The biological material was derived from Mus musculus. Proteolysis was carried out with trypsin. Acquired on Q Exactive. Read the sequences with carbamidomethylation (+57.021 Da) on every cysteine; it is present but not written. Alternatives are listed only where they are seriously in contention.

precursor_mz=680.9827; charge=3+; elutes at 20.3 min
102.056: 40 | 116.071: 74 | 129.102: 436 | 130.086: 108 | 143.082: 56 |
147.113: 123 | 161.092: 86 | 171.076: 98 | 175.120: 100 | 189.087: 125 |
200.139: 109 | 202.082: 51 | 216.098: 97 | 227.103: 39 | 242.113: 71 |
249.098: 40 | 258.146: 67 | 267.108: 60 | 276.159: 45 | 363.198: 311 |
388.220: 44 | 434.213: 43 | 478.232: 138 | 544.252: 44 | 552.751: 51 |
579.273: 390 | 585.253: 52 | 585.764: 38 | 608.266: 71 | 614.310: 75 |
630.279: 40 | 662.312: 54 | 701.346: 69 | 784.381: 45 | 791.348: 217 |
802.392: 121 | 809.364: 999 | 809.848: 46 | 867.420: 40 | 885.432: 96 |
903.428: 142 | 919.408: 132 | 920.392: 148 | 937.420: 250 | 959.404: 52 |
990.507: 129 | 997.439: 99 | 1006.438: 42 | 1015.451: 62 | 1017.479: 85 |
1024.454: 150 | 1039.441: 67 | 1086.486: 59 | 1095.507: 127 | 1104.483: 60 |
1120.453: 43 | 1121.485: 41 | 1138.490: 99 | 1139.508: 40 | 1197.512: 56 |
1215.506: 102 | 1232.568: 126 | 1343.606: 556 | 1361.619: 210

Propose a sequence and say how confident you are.
STAKPESTTNSQETTDSTR (confident)

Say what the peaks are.
175.120  y1
363.198  y3
478.232  y4
579.273  y5
809.364  y7
937.420  y8
1024.454  y9
1138.490  y10
189.087  b2
388.220  b4
614.310  b6
701.346  b7
802.392  b8
1017.479  b10
1232.568  b12
1361.619  b13
662.312  y6-H2O
791.348  y7-H2O
919.408  y8-H2O
920.392  y8-NH3
1006.438  y9-H2O
1121.485  y10-NH3
171.076  b2-H2O
242.113  b3-H2O
784.381  b8-H2O
885.432  b9-H2O
544.252  b11-NH3 2+
1343.606  b13-H2O
161.092  a2
200.139  internal-AK
202.082  internal-NS
216.098  internal-TN
227.103  internal-PE
102.056  imm(E)